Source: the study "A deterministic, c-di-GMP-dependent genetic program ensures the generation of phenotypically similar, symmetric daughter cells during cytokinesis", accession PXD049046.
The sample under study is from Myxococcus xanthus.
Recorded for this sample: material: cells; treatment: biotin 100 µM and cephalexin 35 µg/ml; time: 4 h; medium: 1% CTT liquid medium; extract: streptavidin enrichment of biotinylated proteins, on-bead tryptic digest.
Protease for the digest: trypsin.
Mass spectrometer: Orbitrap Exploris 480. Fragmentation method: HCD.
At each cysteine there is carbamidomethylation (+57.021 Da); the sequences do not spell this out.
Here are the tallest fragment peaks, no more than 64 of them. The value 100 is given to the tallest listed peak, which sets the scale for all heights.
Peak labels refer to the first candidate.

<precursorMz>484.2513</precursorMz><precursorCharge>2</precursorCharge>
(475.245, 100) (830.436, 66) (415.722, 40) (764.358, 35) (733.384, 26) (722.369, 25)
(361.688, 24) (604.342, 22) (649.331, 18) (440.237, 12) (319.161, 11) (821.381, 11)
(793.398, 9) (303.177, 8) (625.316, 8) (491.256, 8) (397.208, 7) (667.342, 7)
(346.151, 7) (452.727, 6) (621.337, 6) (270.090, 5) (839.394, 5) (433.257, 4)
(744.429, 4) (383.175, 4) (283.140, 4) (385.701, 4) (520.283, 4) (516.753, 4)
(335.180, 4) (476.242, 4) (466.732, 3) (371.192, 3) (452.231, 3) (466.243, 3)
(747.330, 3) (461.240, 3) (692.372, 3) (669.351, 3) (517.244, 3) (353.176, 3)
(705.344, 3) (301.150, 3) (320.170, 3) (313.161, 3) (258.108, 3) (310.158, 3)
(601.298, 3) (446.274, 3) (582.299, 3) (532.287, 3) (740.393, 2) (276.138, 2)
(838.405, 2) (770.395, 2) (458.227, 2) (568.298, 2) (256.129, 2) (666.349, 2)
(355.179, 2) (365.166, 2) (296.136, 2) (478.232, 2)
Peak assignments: [(491.256, "y4"), (604.342, "y5"), (733.384, "y6"), (830.436, "y7"), (415.722, "y7++"), (346.151, "b3-H2O"), (475.245, "parent-H2O++"), (458.227, "ELSQ internal")]
Best match: HPELSQTR
Confidence: secure, 99%
PTMs: none
Precursor error: -0.3 ppm
Matched intensity: 46%
Bonds covered: 4 of 7
From protein: Iron ABC transporter substrate-binding protein (BHS09_30010, A0AAE6G4P8)
Residues: 273-280
Precursor neutral mass: 966.488 Da